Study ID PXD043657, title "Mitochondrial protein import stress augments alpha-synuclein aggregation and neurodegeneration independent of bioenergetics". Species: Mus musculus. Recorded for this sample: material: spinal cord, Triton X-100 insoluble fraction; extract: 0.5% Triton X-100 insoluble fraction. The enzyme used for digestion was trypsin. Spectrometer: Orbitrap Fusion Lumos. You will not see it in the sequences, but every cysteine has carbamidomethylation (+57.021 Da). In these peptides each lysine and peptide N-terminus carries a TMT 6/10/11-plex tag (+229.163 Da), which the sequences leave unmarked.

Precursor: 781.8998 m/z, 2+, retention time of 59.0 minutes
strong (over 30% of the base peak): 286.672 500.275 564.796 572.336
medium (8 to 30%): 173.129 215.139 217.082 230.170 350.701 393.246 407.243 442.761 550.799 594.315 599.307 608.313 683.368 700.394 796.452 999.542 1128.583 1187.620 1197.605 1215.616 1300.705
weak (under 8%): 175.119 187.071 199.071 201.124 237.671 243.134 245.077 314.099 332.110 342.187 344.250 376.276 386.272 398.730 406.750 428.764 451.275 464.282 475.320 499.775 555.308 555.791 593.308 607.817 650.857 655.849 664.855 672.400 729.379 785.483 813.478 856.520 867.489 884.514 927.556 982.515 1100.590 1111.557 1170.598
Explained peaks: 386.272 [b1 +R]; 572.336 [b3 +AD]; 700.394 [b4 +Q]; 813.478 [b5 +L]; 884.514 [b6 +A]; 442.761 [b6 2+]; 999.542 [b7 +D]; 500.275 [b7 2+]; 1128.583 [b8 +E]; 564.796 [b8 2+]; 1215.616 [b9 +S]; 608.313 [b9 2+]; 664.855 [b10 2+ +L]; 729.379 [b11 2+ +E]; 217.082 [y2-H2O]; 555.308 [b3-NH3]; 683.368 [b4-NH3]; 796.452 [b5-NH3]; 867.489 [b6-NH3]; 982.515 [b7-NH3]; 1111.557 [b8-NH3]; 555.791 [b8-H2O 2+]; 1197.605 [b9-H2O]; 599.307 [b9-H2O 2+]; 655.849 [b10-H2O 2+]; 672.400 [a4]; 785.483 [a5]; 856.520 [a6]; 1100.590 [a8]; 1187.620 [a9]; 173.129 [SL-CO internal]; 187.071 [AD internal]; 201.124 [SL internal]; 215.139 [LE-CO internal]; 243.134 [LE internal]; 245.077 [DE internal]; 314.099 [DES-H2O internal]; 332.110 [DES internal]; 230.170 [cleaved tag]
Proposed peptides: {"RADQLADESLES": 0.99}
Precursor error: +4.1 ppm
Share of listed intensity explained: 71%
Bonds covered: 10 of 11
Protein: Synaptosomal-associated protein 25 (Snap25, P60879)
Taxon: Mus musculus
Observed mass: 1561.785 Da
Cleavage: one end was not made by the enzyme
Order not shown by the fragments: A2-D3